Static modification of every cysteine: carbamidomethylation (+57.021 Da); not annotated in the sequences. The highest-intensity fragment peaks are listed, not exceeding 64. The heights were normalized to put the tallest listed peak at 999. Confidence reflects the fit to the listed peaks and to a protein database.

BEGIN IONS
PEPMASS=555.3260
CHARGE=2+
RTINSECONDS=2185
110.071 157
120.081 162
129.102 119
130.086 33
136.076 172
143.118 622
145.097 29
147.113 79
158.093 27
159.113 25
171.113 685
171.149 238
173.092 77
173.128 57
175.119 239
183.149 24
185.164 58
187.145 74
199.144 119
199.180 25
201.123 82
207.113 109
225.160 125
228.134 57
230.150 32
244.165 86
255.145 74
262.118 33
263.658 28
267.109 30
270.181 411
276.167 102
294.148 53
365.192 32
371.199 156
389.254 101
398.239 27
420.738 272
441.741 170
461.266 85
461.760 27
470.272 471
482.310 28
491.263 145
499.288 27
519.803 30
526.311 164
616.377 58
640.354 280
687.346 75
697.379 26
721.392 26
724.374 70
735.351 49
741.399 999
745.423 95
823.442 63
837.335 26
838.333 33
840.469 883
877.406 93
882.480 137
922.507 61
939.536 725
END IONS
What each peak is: H immonium 110.071; a2 143.118; y1-17 158.093; b2 171.113; internal VV-28 171.149; internal VT-28 173.128; y1 175.119; internal VV 199.144; internal VT 201.123; b3 270.181; y2 276.167; internal NHI 365.192; y6^2 371.199; y3 389.254; y7^2 420.738; y8-18^2 461.266; y8-17^2 461.760; y8^2 470.272; y9^2 519.803; y4 526.311; y5 640.354; b7 721.392; y6-17 724.374; y6 741.399; y7-17 823.442; y7 840.469; y8-17 922.507; y8 939.536
Sequences that fit:
1. AVVVTNHITR: 99%
Mods: none
Elemental formula: C48H84N16O14
Mass error: +1.9 ppm
Share of listed intensity explained: 74%
Bond coverage: 9 of 9
Protein: DNA repair protein RAD51 homolog 4 (RAD51D, O75771)
Protein positions: 244-253
Species: Homo sapiens
Measured neutral mass: 1108.637 Da

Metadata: Species sampled: Homo sapiens. Peptides were fragmented with HCD.